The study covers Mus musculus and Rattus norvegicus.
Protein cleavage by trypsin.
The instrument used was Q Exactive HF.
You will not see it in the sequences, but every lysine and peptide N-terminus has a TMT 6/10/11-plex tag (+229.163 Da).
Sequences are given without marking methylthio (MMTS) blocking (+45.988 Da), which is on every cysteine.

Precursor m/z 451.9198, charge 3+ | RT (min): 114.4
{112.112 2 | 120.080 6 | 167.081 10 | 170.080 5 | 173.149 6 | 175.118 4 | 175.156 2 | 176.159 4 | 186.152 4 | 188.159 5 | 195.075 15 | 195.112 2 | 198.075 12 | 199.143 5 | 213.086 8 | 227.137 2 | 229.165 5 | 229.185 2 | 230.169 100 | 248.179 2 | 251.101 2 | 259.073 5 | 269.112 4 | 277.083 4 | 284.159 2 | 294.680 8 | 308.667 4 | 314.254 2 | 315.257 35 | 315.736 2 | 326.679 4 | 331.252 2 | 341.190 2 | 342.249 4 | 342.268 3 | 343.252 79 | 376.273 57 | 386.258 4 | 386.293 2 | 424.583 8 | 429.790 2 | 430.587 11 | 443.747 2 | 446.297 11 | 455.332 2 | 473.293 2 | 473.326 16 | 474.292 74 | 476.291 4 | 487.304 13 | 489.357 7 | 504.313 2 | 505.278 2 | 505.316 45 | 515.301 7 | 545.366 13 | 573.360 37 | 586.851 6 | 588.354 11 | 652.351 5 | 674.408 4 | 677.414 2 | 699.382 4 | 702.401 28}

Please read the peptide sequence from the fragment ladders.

Precursor at m/z 451.9198 and 3+, hence neutral mass 1352.738 Da.

From the C-terminus, the y series, with water plus one proton (19.018) as its origin:
y1 376.273: +357.255 = K(+229.16)
y2 505.316: +129.043 = E
y3 652.351: +147.035 = M(+15.99)
Gap from the last y ion to MH+: 701.39 = a gap of unknown composition

b ladder, read from the N-terminal end, beginning with a proton (1.007):
b1 343.252: +342.245 = L/I with the terminal +229.16
b2 474.292: +131.040 = M
b3 573.360: +99.068 = V
b4 702.401: +129.041 = E
Going from the last b ion to the whole peptide (MH+ minus water): 633.33 = a gap of unknown composition

Match: LMVEM[Oxidation]EK, calculated mass 1352.745 Da. Note that the steps do not separate L from I.

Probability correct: 0.99
What each peak is:
mz,ion
230.17,intact tag
259.07,int. EM[Oxidation]-H2O
277.08,int. EM[Oxidation]
294.68,y3-CH4SO++
315.26,a1
326.68,y3++
343.25,b1
376.27,y1
430.59,p-CH4SO+++
446.30,a2
474.29,b2
487.30,y2-H2O
505.32,y2
545.37,a3
573.36,b3
588.35,y3-CH4SO
652.35,y3
674.41,a4
702.40,b4